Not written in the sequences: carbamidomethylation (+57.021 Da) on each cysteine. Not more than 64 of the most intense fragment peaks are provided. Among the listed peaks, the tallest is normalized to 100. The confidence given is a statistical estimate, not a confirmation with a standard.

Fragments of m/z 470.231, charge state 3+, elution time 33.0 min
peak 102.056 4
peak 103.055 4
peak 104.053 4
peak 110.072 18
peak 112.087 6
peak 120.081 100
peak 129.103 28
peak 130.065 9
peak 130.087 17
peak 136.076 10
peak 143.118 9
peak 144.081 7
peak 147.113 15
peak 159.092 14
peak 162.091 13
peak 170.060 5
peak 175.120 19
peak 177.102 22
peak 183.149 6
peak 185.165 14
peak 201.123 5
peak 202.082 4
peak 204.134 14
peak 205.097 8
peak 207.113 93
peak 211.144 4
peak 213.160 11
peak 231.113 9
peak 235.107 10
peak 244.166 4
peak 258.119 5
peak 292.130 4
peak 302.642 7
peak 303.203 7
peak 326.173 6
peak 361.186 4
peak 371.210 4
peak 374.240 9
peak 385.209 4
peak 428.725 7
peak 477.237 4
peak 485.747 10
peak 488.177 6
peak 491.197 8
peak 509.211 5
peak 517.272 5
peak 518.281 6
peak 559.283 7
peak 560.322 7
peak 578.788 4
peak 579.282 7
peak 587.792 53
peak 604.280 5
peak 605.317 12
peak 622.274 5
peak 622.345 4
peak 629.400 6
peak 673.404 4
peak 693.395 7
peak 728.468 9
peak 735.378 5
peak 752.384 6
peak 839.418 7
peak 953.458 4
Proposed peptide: SFGFNSFSGFRR
Certainty: 99%
Also possible: none
Chemical formula: C65H89N19O17
Calculated mass: 1407.6684 Da
Explained intensity: 54%
Bond coverage: 7 of 11
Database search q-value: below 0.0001
Source protein: Mitochondrial import inner membrane translocase subunit TIM50 (EmuJ_000466000, A0A068XZ13)
Residues: 313-324
Observed mass: 1407.671 Da
Order taken from the database: S1-F2, S8-R11
Fragment ions: y1+ (175.120), y5+ (622.345), y6++ (385.209), y7++ (428.725), y8++ (485.747), y9++ (559.283), y10++ (587.792), b2+ (235.107), b3+ (292.130), y4-NH3+ (518.281), y5-NH3+ (605.317), y6-NH3+ (752.384), y7-NH3+ (839.418), y8-NH3+ (953.458), y8-NH3++ (477.237), y10-H2O++ (578.788), y10-NH3++ (579.282), a2+ (207.113), FG-CO internal (177.102), NS internal (202.082), FG internal (205.097), imm R-NH3 (112.087), imm F (120.081)

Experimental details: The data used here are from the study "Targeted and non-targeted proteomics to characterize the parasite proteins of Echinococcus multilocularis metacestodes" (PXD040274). The sample was taken from Echinococcus multilocularis. Conditions of this sample: material: metacestode vesicle tissue; method: nanoLC C18, Q Exactive, data-dependent label-free. The peptides come from proteins digested with trypsin. Fragmentation | HCD.